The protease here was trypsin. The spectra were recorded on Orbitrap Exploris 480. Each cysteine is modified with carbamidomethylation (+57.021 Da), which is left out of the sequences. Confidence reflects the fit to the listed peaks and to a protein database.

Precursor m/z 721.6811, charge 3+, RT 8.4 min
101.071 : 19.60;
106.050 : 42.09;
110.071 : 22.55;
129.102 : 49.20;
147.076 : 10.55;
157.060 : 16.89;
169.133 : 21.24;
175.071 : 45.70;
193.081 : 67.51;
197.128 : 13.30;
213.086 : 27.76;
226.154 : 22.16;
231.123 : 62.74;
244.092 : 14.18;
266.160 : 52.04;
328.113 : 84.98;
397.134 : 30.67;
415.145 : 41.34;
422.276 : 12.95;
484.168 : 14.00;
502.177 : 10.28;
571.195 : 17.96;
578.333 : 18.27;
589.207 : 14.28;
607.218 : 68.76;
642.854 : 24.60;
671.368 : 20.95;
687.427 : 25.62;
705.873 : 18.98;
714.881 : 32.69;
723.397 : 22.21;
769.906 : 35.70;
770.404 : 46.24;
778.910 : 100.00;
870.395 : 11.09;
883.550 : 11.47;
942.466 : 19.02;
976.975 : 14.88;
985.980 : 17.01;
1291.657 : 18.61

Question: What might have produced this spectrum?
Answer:
1. KHPKPVPVSNAEGSQPDDSSS (very high, 99%)

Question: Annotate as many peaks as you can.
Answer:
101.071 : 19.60 imm. Q;
106.050 : 42.09 y1;
110.071 : 22.55 imm. H;
129.102 : 49.20 n/a;
147.076 : 10.55 n/a;
157.060 : 16.89 n/a;
169.133 : 21.24 internal PV-CO;
175.071 : 45.70 y2-H2O;
193.081 : 67.51 y2;
197.128 : 13.30 internal PV;
213.086 : 27.76 internal PD;
226.154 : 22.16 internal PK;
231.123 : 62.74 n/a;
244.092 : 14.18 n/a;
266.160 : 52.04 b2;
328.113 : 84.98 internal PDD;
397.134 : 30.67 n/a;
415.145 : 41.34 internal PDDS;
422.276 : 12.95 internal PKPV;
484.168 : 14.00 n/a;
502.177 : 10.28 internal PDDSS;
571.195 : 17.96 n/a;
578.333 : 18.27 b11²⁺;
589.207 : 14.28 y6-H2O;
607.218 : 68.76 y6;
642.854 : 24.60 b12²⁺;
671.368 : 20.95 b13²⁺;
687.427 : 25.62 b6;
705.873 : 18.98 b14-H2O²⁺;
714.881 : 32.69 b14²⁺;
723.397 : 22.21 n/a;
769.906 : 35.70 b15-H2O²⁺;
770.404 : 46.24 b15-NH3²⁺;
778.910 : 100.00 b15²⁺;
870.395 : 11.09 n/a;
883.550 : 11.47 b8;
942.466 : 19.02 b18²⁺;
976.975 : 14.88 b19-H2O²⁺;
985.980 : 17.01 b19²⁺;
1291.657 : 18.61 n/a

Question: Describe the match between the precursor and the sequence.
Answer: Calc. m/z 721.6819, error -1.2 ppm.

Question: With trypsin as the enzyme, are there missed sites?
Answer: Yes, 1: after K1.

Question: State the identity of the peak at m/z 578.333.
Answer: For m/z 578.333, the assignment is b11²⁺: the first 11 residues (KHPKPVPVSNA), charge 2+.

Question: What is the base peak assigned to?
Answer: m/z 778.910 is b15²⁺: the first 15 residues (KHPKPVPVSNAEGSQ), charge 2+.